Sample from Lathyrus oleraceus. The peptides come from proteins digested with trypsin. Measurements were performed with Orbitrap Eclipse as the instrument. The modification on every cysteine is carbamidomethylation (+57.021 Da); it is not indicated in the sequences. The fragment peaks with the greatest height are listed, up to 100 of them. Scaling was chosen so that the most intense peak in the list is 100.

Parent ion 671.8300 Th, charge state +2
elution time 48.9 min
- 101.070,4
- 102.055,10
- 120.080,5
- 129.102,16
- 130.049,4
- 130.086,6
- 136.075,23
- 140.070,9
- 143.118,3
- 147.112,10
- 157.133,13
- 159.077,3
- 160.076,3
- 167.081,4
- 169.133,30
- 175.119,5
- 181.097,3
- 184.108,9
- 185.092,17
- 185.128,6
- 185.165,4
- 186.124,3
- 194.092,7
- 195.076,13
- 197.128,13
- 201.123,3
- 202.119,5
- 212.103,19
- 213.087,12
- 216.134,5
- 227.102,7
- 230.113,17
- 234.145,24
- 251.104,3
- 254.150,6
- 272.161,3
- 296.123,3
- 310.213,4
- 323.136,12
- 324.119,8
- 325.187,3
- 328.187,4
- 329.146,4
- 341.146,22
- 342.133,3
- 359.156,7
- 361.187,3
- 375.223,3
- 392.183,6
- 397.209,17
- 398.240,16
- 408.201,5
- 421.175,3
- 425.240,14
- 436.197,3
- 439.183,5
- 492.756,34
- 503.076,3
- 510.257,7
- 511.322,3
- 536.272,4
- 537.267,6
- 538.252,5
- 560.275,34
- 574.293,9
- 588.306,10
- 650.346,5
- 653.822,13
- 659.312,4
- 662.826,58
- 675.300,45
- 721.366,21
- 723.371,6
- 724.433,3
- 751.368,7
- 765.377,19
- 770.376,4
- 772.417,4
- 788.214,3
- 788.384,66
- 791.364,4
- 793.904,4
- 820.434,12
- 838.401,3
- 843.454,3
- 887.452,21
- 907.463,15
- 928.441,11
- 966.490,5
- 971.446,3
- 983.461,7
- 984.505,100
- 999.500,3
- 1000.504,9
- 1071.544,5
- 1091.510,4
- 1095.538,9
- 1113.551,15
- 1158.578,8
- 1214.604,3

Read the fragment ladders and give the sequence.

Precursor neutral mass is 1341.645 Da (m/z 671.8300, charge state 2+).

Series: y; read from: C-terminus; start: water plus a proton (19.018):
y1 147.112: +128.094 = K
y2 234.145: +87.033 = S
y3 397.209: +163.064 = Y
y4 560.275: +163.066 = Y
y5 675.300: +115.025 = D
y6 788.384: +113.084 = L/I
y7 887.452: +99.068 = V
y8 984.505: +97.053 = P
y9 1113.551: +129.046 = E
y10 1214.604: +101.053 = T
Final y -> MH+: 128.05 = Q

Take a proton (1.007) as the start and read the b series from the N-terminus:
b2 230.113: +229.106 = a gap that fits Q + T (order open)
b3 359.156: +129.043 = E

The peptide assignment is QTEPVIDYYSK, for which the calculated mass is 1341.645 Da. The masses do not tell L from I, so that choice is not read from the ladders.

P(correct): 0.99
Identified fragments: a1 (101.070) | E immonium (102.055) | y1-H2O (129.102) | y1-NH3 (130.086) | Y immonium (136.075) | y1 (147.112) | internal PV-CO (169.133) | internal PV (197.128) | a2 (202.119) | b2-H2O (212.103) | b2-NH3 (213.087) | y2-H2O (216.134) | internal EP (227.102) | b2 (230.113) | y2 (234.145) | internal YS (251.104) | internal PVI (310.213) | internal VID (328.187) | y5-H2O++ (329.146) | b3-H2O (341.146) | b3-NH3 (342.133) | b3 (359.156) | internal IDY (392.183) | y3 (397.209) | internal PVID (425.240) | b4-NH3 (439.183) | y8++ (492.756) | b5-H2O (537.267) | b5-NH3 (538.252) | y4 (560.275) | internal PVIDY (588.306) | b6-H2O (650.346) | p-H2O++ (662.826) | y5 (675.300) | internal PVIDYY (751.368) | b7-H2O (765.377) | y6-H2O (770.376) | y6 (788.384) | y7 (887.452) | b8-H2O (928.441) | y8-H2O (966.490) | y8 (984.505) | b9-H2O (1091.510) | y9-H2O (1095.538) | y9 (1113.551) | y10 (1214.604)